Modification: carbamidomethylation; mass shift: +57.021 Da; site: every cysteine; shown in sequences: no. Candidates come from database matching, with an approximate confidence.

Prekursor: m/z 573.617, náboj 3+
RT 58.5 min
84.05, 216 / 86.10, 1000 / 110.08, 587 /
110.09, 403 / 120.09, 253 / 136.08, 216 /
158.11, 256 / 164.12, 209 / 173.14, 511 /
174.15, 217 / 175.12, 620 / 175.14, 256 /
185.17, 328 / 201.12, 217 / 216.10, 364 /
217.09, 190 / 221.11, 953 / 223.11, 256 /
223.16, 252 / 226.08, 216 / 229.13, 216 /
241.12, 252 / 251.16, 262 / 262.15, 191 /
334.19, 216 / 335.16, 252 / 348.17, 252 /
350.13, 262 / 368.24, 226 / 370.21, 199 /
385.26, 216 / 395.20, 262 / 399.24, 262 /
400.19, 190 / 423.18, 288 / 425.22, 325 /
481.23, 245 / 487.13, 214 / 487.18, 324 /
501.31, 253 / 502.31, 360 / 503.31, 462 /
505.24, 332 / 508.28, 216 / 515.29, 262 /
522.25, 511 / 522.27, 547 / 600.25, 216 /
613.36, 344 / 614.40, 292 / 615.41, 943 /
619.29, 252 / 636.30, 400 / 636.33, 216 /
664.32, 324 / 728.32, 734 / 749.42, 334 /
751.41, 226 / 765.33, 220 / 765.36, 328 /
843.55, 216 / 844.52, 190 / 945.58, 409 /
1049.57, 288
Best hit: MAM(+15.99)HLAGLIENPSYR (fair, 65%); alternatively M(+15.99)AMHLAGLIENPSYR (speculative, 35%)
Positional isomers that this scan does not fully resolve.
Source protein: 4-hydroxy-tetrahydrodipicolinate synthase (dapA, O25657)
Interpreted peaks for the leading candidate: 175.12 = y1+, 350.13 = b3+, 423.18 = b4-CH4SO+, 425.22 = y3+, 487.18 = b4+, 505.24 = y4-NH3+, 522.27 = y4+, 600.25 = b5+, 619.29 = y5-NH3+, 636.30 = y5+, 728.32 = b7+, 765.36 = y6+

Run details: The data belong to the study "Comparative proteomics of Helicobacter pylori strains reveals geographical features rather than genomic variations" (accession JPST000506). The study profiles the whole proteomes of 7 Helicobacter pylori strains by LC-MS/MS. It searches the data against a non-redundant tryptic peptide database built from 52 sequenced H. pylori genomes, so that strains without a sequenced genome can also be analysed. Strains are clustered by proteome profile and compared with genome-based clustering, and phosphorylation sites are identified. Experimental condition: organism: Helicobacter pylori. Proteolysis was carried out with trypsin.